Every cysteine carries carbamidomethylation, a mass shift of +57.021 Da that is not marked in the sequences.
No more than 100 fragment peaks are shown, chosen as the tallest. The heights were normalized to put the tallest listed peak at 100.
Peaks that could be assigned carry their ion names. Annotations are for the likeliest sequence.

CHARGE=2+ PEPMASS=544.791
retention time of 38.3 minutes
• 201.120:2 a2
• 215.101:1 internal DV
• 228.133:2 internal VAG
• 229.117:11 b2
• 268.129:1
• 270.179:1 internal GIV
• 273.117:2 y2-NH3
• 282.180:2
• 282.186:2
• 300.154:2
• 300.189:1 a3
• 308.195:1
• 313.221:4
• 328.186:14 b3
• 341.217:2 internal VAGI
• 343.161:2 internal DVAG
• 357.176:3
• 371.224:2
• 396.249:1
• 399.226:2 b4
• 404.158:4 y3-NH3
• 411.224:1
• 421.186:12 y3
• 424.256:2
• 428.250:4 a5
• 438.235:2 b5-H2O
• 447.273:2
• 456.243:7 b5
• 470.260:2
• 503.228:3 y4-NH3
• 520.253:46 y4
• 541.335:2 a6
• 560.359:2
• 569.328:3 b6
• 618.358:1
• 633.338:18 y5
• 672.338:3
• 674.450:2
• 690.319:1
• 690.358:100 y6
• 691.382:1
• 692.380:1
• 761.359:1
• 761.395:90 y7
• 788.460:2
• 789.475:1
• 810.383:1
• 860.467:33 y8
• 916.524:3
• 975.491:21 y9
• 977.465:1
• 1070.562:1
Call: LDVAGIVMDR [very strong]
PTMs: none
Chemical formula: C46H81N13O15S
Intensity explained: 89%
Organism: Caulobacter vibrioides

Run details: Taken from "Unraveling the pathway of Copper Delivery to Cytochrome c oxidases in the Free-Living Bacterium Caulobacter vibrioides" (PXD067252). The sample analysed here came from Caulobacter vibrioides NA1000. The study examines how Caulobacter vibrioides delivers copper to its aa3-type and cbb3-type cytochrome c oxidases, including the roles of the FixI ATPase, the PccA chaperone, CtaG and the outer membrane receptor TccA. Label-free proteomics compared whole-cell proteomes of wild type and Cu-trafficking or oxidase mutants, and of cells grown aerobically or microaerobically in PYE medium. For digestion, trypsin was used. The measurements were made on timsTOF Pro.